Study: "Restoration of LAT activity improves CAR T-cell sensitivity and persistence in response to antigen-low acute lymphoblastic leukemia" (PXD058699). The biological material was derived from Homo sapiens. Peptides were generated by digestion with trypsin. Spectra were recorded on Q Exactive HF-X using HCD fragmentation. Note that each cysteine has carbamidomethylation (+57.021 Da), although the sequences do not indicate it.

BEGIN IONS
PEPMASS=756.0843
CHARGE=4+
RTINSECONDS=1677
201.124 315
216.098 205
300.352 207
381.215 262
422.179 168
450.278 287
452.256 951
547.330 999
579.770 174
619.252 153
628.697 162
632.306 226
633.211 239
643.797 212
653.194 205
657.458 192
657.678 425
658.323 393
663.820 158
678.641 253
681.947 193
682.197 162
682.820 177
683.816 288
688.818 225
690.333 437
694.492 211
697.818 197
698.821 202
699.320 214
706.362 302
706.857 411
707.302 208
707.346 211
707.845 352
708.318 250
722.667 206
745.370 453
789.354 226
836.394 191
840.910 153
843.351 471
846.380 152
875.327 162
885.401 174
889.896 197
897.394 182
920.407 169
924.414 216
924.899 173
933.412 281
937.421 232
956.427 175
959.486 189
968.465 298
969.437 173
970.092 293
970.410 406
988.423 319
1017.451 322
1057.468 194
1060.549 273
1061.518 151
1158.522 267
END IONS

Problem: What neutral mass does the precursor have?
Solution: 3020.308 Da = 4 × (m/z − 1.00728).

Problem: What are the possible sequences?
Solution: LSQNSM(+15.99)HSSPASSNYQQTTISHS(+79.97)PSSR(+6.02) (highly likely, 95%)

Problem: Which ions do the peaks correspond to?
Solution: 201.124 is b_2, 216.098 is SQ internal, 422.179 is y_7^2+, 452.256 is y_4, 579.770 is y_10^2+, 619.252 is y_5, 643.797 is y_11^2+, 658.323 is y_6-H3PO4, 678.641 is y_18^3+, 698.821 is y_12-H2O^2+, 699.320 is y_12-NH3^2+, 745.370 is y_7-H3PO4, 789.354 is y_13^2+, 840.910 is y_15-H3PO4^2+, 843.351 is y_7, 846.380 is y_14^2+, 889.896 is y_15^2+, 924.414 is y_16-H2O^2+, 924.899 is y_16-NH3^2+, 933.412 is y_16^2+, 956.427 is y_8, 959.486 is y_9-H3PO4, 968.465 is y_18-H3PO4^2+, 970.092 is y_26^3+, 970.410 is b_9-H2O, 988.423 is b_9, 1017.451 is y_18^2+, 1057.468 is y_9, 1060.549 is y_10-H3PO4, 1158.522 is y_10

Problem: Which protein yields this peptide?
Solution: Nipped-B-like protein (NIPBL, Q6KC79), residues 128 to 154.

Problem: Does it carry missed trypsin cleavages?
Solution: No missed cleavages.